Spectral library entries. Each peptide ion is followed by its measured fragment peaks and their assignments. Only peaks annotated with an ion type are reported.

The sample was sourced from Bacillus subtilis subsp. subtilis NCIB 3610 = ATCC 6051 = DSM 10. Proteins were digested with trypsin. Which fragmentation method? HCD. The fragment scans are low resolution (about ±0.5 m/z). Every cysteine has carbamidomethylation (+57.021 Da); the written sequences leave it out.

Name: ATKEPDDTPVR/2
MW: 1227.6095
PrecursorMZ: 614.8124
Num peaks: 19
283.1 5 b3-H2O
301.2 9 b3
354.1 8 y3-NH3
371.2 7 y3
400.2 5 y7++
412.1 16 b4-H2O
430.2 35 b4
431.1 10 b4 M+1
472.2 23 y4
473.3 6 y4 M+1
528.6 14 y9++
579.4 9 y10++
587.2 11 y5
605.8 7 parent-H2O++
799.3 100 y7
800.3 30 y7 M+1
910.3 4 y8-H2O
928.4 26 y8
929.4 7 y8 M+1
Match confidence: confident, 99%

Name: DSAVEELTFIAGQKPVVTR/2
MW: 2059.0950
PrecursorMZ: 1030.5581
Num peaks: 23
256.1 63 b3-H2O
274.1 54 b3
276.2 22 y2
345.2 23 a4
358.1 16 y3-NH3
373.1 42 b4
375.2 16 y3
474.2 15 y4 or a5
478.3 31 y9++
502.2 33 b5
571.3 81 y5
572.3 34 y5 M+1
613.2 16 b6-H2O
631.2 34 b6
659.3 18 y12++
699.3 27 y6
716.3 25 a7
744.3 15 b7
771.1 23 y14-H2O++
827.3 36 b8-H2O or y7
884.5 56 y8
955.5 100 y9
1068.6 44 y10
Match confidence: confident, 99%

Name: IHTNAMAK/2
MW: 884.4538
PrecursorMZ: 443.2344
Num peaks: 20
201.1 6 y2-NH3
218.1 20 y2
223.2 22 a2
251.2 61 b2
349.2 11 y3
352.2 7 b3
377.8 64 y7-H2O++
386.8 100 y7++
420.2 7 y4
434.4 34 parent-H2O++
509.2 6 a5
519.2 5 b5-H2O
534.3 10 y5
537.2 18 b5
617.2 5 y6-H2O
635.2 75 y6
636.3 15 y6 M+1
668.2 6 b6
739.3 5 b7
772.3 12 y7
Match confidence: confident, 99%

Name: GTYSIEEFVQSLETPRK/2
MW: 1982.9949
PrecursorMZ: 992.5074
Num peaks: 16
391.1 65 b4-H2O
400.2 69 y3
409.1 45 b4
494.2 23 a5
501.3 77 y4
502.4 19 y4 M+1
504.2 34 b5-H2O
630.2 48 y5
762.2 27 b7-H2O
830.5 100 y7
909.3 22 b8-H2O
958.5 95 y8
959.5 30 y8 M+1
983.6 37 parent-H2O++
1057.5 83 y9
1058.5 34 y9 M+1
Match confidence: confident, 99%